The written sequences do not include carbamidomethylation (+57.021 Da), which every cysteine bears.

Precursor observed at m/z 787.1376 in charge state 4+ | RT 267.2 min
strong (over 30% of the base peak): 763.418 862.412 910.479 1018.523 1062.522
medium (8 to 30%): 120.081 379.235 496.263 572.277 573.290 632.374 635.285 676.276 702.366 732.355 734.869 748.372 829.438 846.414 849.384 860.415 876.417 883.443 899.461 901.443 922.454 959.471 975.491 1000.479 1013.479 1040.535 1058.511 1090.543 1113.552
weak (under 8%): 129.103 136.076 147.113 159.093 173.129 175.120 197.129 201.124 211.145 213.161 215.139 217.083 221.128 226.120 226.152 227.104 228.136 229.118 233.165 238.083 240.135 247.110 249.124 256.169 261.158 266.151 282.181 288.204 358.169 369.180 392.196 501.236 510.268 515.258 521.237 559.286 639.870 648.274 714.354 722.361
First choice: TVPPALPGVMFLSGGQSEEDASLNLNEMNK
Estimated confidence: 0.90
Runners-up: none close
Chemical formula: C135H217N35O47S2; Mass error: +3.3 ppm; Explained intensity: 20%; Bond coverage: 10 of 29; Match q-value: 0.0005; From protein: Fructose-bisphosphate aldolase 1 (ald-1, Q8I8I2); Species: Toxoplasma gondii; Observed mass: 3144.521 Da; Order not fixed by the main ion series: T1-V2, P3-A21
Annotation:
| m/z | ion |
|---|---|
| 1062.522 | y(9) |
| 862.412 | y(7) |
| 975.491 | y(8) |
| 635.285 | y(5) |
| 748.372 | y(6) |
| 120.081 | immonium F |
| 521.237 | y(4) |
| 173.129 | a(2) |
| 392.196 | y(3) |
| 201.124 | b(2) |
| 129.103 | y(1)-H2O |
| 261.158 | y(2) |
| 147.113 | y(1) |

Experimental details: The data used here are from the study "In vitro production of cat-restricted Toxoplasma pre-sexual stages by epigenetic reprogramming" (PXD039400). The study covers Homo sapiens and Toxoplasma gondii RH. The sample: strain: RH AP2XII-1 mAID / AP2XI-2 mAID; material: infected human foreskin fibroblast cells; genotype: AP2XII-1 and AP2XI-2 conditional double knockdown (auxin-inducible degron); treatment: indole-3-acetic acid (AP2 depletion); time: 48 h; medium: DMEM with 10% fetal bovine serum. The protease used was trypsin. Mass spectrometer: Q Exactive HF.